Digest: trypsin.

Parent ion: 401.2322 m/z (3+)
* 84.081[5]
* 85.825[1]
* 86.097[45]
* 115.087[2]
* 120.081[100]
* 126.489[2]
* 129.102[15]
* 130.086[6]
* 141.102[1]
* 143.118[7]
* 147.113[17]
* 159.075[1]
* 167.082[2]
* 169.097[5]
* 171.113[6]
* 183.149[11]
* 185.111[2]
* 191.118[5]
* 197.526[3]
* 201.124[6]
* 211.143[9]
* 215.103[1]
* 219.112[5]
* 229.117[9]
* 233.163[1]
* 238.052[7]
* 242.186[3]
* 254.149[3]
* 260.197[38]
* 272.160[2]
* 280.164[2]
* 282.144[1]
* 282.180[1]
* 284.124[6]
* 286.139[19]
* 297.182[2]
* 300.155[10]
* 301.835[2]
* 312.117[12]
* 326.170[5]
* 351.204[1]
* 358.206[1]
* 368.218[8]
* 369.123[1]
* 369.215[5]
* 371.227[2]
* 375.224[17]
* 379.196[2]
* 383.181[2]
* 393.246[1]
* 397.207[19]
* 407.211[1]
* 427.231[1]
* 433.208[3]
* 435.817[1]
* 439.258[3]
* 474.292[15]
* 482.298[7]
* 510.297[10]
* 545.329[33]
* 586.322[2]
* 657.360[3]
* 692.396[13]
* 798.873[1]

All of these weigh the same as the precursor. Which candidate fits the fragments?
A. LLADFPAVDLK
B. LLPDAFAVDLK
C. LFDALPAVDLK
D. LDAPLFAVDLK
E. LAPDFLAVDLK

Answer: D

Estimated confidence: confident, 99%
Peaks accounted for:
| m/z | ion |
|---|---|
| 84.081 | imm K-17 |
| 86.097 | imm L/I |
| 120.081 | imm F |
| 129.102 | y1-18 |
| 130.086 | y1-17 |
| 141.102 | internal-AP-28 |
| 143.118 | internal-AV-28 |
| 147.113 | y1 |
| 169.097 | internal-AP |
| 171.113 | internal-AV |
| 183.149 | internal-PL-28 |
| 191.118 | internal-FA-28 |
| 201.124 | a2 |
| 211.143 | internal-PL |
| 215.103 | internal-VD |
| 219.112 | internal-FA |
| 229.117 | b2 |
| 242.186 | y2-18 |
| 260.197 | y2 |
| 272.160 | a3 |
| 282.144 | b3-18 |
| 282.180 | internal-APL |
| 284.124 | internal-DAP |
| 286.139 | internal-AVD |
| 300.155 | b3 |
| 369.215 | a4 |
| 375.224 | y3 |
| 379.196 | b4-18 |
| 397.207 | b4 |
| 433.208 | internal-FAVD |
| 474.292 | y4 |
| 482.298 | a5 |
| 510.297 | b5 |
| 545.329 | y5 |
| 657.360 | b6 |
| 692.396 | y6 |